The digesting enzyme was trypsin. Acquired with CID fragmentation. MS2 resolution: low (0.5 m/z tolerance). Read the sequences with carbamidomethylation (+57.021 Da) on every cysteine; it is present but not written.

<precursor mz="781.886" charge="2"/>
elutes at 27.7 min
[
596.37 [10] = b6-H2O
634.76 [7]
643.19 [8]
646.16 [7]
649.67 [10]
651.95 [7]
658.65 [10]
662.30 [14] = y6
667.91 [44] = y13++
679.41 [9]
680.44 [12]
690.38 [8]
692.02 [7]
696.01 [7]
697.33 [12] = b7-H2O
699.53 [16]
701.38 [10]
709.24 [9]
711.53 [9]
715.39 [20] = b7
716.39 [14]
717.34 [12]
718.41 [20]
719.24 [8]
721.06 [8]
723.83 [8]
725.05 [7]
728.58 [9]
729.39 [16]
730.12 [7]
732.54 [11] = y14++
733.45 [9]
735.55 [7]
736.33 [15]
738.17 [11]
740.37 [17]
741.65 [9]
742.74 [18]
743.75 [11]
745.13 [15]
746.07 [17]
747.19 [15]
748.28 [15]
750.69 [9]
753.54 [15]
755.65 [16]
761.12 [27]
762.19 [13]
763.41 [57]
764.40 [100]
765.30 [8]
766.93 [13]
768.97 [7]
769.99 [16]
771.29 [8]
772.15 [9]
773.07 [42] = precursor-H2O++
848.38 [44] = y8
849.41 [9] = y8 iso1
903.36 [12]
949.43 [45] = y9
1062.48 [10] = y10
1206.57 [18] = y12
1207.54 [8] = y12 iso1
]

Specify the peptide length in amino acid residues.
The peptide is 15 residues long.

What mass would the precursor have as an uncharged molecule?
Result 1561.757 Da; calc: (m/z − 1.00728) × 2.

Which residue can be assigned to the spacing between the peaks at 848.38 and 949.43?
The residue matching the gap of 101.05 is threonine (T), residue mass 101.05.

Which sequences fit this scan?
* VEQGSLTGETNSVNK	99%

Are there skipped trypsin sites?
No missed sites.

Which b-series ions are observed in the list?
b7.